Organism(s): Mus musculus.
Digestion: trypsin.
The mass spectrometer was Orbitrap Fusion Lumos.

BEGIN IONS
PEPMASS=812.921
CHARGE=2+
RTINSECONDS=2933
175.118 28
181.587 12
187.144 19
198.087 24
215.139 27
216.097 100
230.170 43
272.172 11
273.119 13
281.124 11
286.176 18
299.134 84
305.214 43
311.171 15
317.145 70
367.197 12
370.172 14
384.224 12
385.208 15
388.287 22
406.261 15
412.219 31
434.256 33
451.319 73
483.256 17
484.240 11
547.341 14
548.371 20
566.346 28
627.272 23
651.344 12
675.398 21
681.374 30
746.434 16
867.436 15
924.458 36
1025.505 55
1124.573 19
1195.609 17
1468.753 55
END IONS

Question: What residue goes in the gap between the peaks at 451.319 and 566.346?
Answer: The peaks are 115.027 apart, matching aspartate (D) with residue mass 115.027.

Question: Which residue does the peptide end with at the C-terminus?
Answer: K, lysine.

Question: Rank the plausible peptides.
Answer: TNTLAVTGGEDDK(tmtpro)
Assignment confidence: high, 99%

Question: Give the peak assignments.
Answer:
internal-TL-CO 187.14
b2-H2O 198.09
internal-TL 215.14
b2 216.10
internal-TLA 286.18
b3-H2O 299.13
intact tag 305.21
b3 317.15
b4-H2O 412.22
y1 451.32
b5-H2O 483.26
b5-NH3 484.24
y2 566.35
y3 681.37
y5 867.44
y6 924.46
y7 1025.51
y8 1124.57
y9 1195.61

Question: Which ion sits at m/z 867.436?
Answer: It is y5 at m/z 867.436: the last 5 residues (GEDDK), charge 1+.

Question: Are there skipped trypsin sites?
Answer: Zero.

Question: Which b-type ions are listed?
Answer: b2 and b3.